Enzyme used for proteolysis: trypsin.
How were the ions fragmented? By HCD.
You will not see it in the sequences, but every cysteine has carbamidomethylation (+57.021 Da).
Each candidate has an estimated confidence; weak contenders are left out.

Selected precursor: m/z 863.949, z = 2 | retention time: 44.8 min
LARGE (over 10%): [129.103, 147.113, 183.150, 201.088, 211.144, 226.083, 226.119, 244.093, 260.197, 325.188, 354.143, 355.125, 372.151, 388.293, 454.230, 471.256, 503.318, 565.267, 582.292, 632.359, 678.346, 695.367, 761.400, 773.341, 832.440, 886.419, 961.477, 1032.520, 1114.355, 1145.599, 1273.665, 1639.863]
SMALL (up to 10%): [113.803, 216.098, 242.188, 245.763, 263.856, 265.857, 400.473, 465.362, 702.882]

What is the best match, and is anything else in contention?
PLNEQIAEAEEDKIK (prob. 0.99)

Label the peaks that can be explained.
* 129.10 = y1-18
* 147.11 = y1
* 183.15 = a2
* 201.09 = internal AE
* 211.14 = b2
* 216.10 = internal NE-28
* 226.08 = internal NE-18
* 242.19 = y2-18
* 244.09 = internal NE
* 260.20 = y2
* 325.19 = b3
* 354.14 = internal NEQ-18
* 372.15 = internal NEQ
* 388.29 = y3
* 454.23 = b4
* 503.32 = y4
* 565.27 = b5-17
* 582.29 = b5
* 632.36 = y5
* 678.35 = b6-17
* 695.37 = b6
* 761.40 = y6
* 832.44 = y7
* 961.48 = y8
* 1032.52 = y9
* 1145.60 = y10
* 1273.67 = y11